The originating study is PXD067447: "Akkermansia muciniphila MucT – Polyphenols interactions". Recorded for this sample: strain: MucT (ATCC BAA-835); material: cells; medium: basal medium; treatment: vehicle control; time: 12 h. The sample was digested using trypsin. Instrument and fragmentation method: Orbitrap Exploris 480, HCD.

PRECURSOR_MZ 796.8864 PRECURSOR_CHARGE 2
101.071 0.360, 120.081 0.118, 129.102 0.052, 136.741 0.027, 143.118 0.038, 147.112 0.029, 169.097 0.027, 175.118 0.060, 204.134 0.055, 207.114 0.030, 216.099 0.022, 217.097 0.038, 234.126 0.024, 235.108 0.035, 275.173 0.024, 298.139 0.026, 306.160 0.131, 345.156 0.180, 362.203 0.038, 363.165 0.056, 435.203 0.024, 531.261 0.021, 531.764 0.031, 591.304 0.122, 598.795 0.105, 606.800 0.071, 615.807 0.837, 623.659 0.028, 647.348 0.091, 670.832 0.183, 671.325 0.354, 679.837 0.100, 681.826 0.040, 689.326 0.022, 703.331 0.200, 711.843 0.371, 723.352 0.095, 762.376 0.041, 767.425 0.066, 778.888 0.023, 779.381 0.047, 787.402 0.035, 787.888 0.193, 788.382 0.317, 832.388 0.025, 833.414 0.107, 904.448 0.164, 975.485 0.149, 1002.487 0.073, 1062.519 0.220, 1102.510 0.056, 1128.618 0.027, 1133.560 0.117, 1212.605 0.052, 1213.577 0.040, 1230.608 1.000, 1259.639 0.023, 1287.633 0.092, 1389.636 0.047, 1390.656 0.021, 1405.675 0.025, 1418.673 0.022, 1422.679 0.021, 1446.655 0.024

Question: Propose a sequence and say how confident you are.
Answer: FSQPASAAADRESAGK (99%)

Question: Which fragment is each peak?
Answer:
mz,ion
1230.608,y13
615.807,y13^2
101.071,imm. Q
788.382,precursor-17^2
1062.519,y11
787.888,precursor-18^2
670.832,y14-18^2
345.156,b3-18
904.448,y9
975.485,y10
120.081,imm. F
1133.560,y12
833.414,y8
679.837,y14^2
723.352,y15^2
647.348,y6
606.800,y13-18^2
363.165,b3
204.134,y2
1212.605,y13-18
129.102,y1-18
1389.636,b14
762.376,y7
217.097,b2-18
362.203,y4
235.108,b2
531.764,y11^2
207.114,a2
147.112,y1
169.097,int. PA
1446.655,b15
275.173,y3
216.099,int. SQ
689.326,b7
531.261,b5
Another precursor seems to contribute: AVPEAYKQDREMR [z=2] - y1 175.118, y2 306.160, y3 435.203, y4 591.304, b9 1002.487, b11 1287.633, b12 1418.673, y11 1422.679